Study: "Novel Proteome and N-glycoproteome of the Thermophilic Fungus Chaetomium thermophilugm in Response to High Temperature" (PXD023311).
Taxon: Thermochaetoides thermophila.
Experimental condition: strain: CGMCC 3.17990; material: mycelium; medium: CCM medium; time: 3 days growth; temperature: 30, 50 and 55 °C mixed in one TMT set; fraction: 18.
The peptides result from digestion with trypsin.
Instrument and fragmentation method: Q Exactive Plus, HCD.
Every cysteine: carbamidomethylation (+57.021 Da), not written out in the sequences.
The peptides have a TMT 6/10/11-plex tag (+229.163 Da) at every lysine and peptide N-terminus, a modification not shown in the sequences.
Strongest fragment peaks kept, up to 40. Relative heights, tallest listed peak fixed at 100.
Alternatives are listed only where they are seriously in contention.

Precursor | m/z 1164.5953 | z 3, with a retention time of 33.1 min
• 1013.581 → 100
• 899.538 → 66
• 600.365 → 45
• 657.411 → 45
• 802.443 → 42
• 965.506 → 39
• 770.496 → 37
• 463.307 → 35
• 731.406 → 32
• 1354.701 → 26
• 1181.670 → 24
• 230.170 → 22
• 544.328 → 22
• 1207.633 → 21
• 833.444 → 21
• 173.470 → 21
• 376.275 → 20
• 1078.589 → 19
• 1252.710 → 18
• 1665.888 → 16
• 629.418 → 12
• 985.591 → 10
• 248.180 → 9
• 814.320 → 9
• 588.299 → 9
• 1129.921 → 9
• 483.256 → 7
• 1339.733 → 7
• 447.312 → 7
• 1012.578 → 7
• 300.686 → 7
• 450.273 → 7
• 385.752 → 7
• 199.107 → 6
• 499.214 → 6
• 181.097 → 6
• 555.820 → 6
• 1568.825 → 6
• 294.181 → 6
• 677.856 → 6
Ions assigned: 376.275 is y1 | 463.307 is y2 | 600.365 is y3 | 300.686 is y3 2+ | 731.406 is y4 | 802.443 is y5 | 965.506 is y6 | 483.256 is y6 2+ | 1078.589 is y7 | 1207.633 is y8 | 1354.701 is y9 | 677.856 is y9 2+ | 1665.888 is y12 | 833.444 is y12 2+ | 544.328 is b3 | 657.411 is b4 | 770.496 is b5 | 899.538 is b6 | 1013.581 is b7 | 1181.670 is b9 | 1252.710 is b10 | 1339.733 is b11 | 629.418 is a4 | 985.591 is a7 | 181.097 is int. PT-H2O | 199.107 is int. PT | 499.214 is int. PAASGD | 588.299 is int. PTLFE | 230.170 is whole tag
Plausible peptides:
1. SLNILENPAASGDGEEPTLFELYAMHSK, high
Cleavages seen: 18 of 27
Species: Chaetomium thermophilum
Measured neutral mass: 3490.764 Da
Residues the ladder does not order: S1-N3, P8-A9, G12-E16, P17-L19